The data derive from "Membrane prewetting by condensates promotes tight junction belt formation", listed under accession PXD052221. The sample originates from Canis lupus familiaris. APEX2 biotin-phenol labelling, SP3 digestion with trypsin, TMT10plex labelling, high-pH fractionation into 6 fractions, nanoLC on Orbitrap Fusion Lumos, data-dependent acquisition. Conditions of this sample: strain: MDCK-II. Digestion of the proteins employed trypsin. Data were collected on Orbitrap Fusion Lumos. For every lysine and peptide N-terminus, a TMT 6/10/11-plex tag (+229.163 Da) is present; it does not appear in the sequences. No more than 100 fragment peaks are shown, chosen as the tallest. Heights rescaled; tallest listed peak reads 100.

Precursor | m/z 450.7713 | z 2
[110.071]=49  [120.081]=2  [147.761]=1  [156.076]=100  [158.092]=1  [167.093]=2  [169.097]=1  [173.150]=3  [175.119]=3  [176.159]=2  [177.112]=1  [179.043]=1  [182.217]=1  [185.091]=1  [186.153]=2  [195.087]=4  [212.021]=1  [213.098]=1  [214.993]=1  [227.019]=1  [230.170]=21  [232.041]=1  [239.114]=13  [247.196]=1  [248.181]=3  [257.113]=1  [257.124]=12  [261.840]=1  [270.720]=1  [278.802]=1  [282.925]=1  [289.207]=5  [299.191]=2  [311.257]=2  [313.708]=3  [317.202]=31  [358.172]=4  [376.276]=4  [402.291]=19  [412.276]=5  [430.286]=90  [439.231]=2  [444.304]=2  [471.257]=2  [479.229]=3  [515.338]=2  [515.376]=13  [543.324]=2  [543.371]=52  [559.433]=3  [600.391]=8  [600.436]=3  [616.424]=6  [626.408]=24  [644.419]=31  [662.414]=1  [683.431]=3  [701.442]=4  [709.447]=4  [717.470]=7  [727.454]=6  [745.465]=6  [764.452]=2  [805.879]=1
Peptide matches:
#1 SLLGPGQ (0.80)
Measured neutral mass: 899.528 Da
Identified fragments: tag ion = 230.170, a1 = 289.207, b1 = 317.202, y4 = 358.172, a2 = 402.291, b2-H2O = 412.276, b2 = 430.286, y5 = 471.257, a3 = 515.376, b3 = 543.371, b4 = 600.391